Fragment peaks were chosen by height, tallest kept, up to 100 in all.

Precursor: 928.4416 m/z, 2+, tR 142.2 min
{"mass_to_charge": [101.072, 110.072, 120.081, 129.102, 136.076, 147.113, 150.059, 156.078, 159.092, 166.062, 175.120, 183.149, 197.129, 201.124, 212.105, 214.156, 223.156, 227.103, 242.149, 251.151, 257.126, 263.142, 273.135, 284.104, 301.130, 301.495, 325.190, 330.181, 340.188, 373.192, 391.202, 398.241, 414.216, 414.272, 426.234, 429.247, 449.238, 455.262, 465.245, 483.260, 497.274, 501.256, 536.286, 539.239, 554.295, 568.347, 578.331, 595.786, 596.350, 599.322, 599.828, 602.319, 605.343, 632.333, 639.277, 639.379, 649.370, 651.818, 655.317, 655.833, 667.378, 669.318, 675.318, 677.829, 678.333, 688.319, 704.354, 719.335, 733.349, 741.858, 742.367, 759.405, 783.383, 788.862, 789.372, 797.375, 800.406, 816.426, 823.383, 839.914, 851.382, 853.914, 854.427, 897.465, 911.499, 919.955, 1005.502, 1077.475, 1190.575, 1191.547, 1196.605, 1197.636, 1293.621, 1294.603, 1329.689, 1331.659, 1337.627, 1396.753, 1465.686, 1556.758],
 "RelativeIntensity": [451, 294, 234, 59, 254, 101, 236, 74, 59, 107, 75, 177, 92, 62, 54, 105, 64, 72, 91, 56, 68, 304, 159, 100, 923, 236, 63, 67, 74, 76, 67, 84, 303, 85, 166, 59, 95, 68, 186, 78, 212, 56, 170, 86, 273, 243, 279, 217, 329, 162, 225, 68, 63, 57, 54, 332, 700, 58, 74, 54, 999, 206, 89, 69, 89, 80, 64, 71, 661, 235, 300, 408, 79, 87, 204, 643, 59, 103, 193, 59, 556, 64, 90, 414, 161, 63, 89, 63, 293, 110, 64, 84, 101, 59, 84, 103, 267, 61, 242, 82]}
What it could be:
1. YHLENGHPELFQQLM	very strong, 99%
Mods: none
Calculated monoisotopic mass: 1854.8723 Da
Error: -2.0 ppm
Intensity explained: 40%
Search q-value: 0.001
Fragment annotation: 150.059 y1 +M; 263.142 y2 +L; 391.202 y3 +Q; 1005.502 y8; 301.130 b2 +YH; 414.216 b3 +L; 851.382 b7; 1077.475 b9 +PE; 539.239 b9(2+); 1190.575 b10 +L; 595.786 b10(2+); 1337.627 b11 +F; 669.318 b11(2+); 1465.686 b12 +Q; 733.349 b12(2+); 797.375 b13(2+) +Q; 853.914 b14(2+) +L; 373.192 y3-18; 788.862 b13-17(2+); 273.135 a2; 823.383 a7; 340.188 int PEL; 101.072 Imm-Q; 110.072 Imm-H; 120.081 Imm-F; 136.076 Imm-Y

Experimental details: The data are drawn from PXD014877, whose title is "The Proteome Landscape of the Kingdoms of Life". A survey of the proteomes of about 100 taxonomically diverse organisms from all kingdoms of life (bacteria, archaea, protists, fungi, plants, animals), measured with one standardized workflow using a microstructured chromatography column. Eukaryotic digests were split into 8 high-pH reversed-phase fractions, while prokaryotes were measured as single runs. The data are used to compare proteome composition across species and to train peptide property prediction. Digestion enzyme: trypsin. The measurements used Q Exactive as the mass spectrometer and HCD for fragmentation.